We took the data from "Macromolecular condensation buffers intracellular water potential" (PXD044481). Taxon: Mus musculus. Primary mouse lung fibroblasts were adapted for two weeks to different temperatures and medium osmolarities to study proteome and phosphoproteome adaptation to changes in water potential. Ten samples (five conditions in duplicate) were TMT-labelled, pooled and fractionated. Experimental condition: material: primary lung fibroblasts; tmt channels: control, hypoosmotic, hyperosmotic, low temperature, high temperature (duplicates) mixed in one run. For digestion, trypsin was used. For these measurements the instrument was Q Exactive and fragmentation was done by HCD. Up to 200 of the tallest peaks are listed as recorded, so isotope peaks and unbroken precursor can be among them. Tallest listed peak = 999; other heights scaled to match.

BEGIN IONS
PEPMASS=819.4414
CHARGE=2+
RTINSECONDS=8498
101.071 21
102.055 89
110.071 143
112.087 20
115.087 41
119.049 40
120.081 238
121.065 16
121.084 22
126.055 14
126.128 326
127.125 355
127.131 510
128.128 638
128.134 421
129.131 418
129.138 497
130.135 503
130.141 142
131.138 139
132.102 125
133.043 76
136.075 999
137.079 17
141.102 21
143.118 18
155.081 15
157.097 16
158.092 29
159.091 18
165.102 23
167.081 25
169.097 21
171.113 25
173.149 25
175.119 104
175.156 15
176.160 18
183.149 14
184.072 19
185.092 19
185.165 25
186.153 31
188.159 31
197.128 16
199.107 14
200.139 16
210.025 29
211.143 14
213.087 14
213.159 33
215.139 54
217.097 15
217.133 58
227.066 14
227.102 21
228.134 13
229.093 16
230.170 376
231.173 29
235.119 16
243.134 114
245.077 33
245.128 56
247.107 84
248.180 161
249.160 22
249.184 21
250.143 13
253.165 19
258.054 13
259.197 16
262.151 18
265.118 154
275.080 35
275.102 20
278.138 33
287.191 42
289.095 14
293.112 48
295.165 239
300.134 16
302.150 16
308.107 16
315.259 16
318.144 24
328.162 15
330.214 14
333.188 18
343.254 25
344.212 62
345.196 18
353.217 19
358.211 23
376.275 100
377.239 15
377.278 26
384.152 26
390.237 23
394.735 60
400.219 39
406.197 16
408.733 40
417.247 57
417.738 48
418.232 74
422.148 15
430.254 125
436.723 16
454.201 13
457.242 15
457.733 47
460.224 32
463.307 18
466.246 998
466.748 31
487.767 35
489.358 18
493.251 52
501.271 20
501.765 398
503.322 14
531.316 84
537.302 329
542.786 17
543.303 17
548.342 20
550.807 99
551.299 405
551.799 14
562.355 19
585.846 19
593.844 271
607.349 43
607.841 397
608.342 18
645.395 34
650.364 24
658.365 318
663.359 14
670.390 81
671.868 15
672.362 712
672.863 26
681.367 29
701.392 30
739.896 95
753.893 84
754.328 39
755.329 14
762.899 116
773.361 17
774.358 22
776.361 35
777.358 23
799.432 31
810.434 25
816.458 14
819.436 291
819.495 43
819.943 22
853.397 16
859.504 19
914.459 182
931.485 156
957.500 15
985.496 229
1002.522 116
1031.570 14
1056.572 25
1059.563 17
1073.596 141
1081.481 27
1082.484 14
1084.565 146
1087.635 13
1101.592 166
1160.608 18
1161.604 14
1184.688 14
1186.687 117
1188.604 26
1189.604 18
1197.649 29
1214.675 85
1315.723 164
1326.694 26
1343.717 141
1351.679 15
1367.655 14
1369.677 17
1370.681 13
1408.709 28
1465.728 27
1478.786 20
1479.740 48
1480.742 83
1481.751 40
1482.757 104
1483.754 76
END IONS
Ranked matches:
* [+229.1629]-GMLREDAVLEYL - 99%
Chemical formula: C70[13C]4H121N16[15N]O22S | Monoisotopic mass: 1636.8697 Da | Matched intensity: 70% | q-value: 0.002 | Measured neutral mass: 1636.868 Da | Specificity: one end was not made by the enzyme | Residues whose order the peaks leave open: R4-E5
Peak identities:
132.102  y1+
295.165  y2+
1351.679  y11+
287.191  b1+
418.232  b2+
531.316  b3+
816.458  b5+
931.485  b6+
466.246  b6++
1002.522  b7+
501.765  b7++
1101.592  b8+
551.299  b8++
1214.675  b9+
607.841  b9++
1343.717  b10+
672.362  b10++
753.893  b11++
406.197  y3-H2O+
400.219  b2-H2O+
670.390  b4-NH3+
799.432  b5-NH3+
914.459  b6-NH3+
457.242  b6-H2O++
457.733  b6-NH3++
985.496  b7-NH3+
493.251  b7-NH3++
1084.565  b8-NH3+
542.786  b8-NH3++
1197.649  b9-NH3+
1326.694  b10-NH3+
663.359  b10-H2O++
259.197  a1+
390.237  a2+
503.322  a3+
1073.596  a8+
1186.687  a9+
1315.723  a10+
810.434  p-H2O++
819.436  p++
143.118  int(AV-CO)
171.113  int(AV)
185.165  int(VL-CO)
213.159  int(VL)
215.139  int(LE-CO)
227.066  int(ED-H2O)
243.134  int(LE)
245.077  int(ED)
265.118  int(EY-CO)
275.102  int(EY-H2O)
293.112  int(EY)
102.055  immonium E
112.087  immonium R-NH3
136.075  immonium Y
230.170  tag ion
126.128  tag reporter
127.125  tag reporter
127.131  tag reporter
128.128  tag reporter
128.134  tag reporter
129.131  tag reporter
129.138  tag reporter
130.135  tag reporter
130.141  tag reporter
131.138  tag reporter
137.079  immonium Y M+1
231.173  tag ion M+1
466.748  b6++ M+1
551.799  b8++ M+1
608.342  b9++ M+1
672.863  b10++ M+1
819.943  p++ M+1